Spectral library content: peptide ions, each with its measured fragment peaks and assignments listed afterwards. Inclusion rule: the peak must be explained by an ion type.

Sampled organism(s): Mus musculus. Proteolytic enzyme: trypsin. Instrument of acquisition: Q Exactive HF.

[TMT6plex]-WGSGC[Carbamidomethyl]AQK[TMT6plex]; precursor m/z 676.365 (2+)
    m/z: 230.171 Int.: 100 intact tag
    m/z: 376.276 Int.: 19 y1
    m/z: 936.479 Int.: 14 y7
    m/z: 416.250 Int.: 8 b1
    m/z: 388.255 Int.: 8 a1
    m/z: 504.335 Int.: 7 y2
    m/z: 777.357 Int.: 7 b5
    m/z: 749.362 Int.: 7 a5
    m/z: 575.373 Int.: 6 y3
    m/z: 792.426 Int.: 5 y5
    m/z: 560.304 Int.: 4 b3
    m/z: 667.864 Int.: 4 prec-18^2 13C
    m/z: 848.394 Int.: 4 b6
    m/z: 976.453 Int.: 4 b7
    m/z: 473.272 Int.: 4 b2
    m/z: 532.309 Int.: 4 a3
    m/z: 667.362 Int.: 3 prec-18^2
    m/z: 617.326 Int.: 3 b4
    m/z: 879.457 Int.: 3 y6
    m/z: 820.399 Int.: 3 a6
    m/z: 487.309 Int.: 3 y2-17
    m/z: 735.403 Int.: 3 y4
Confidence in the match: 99%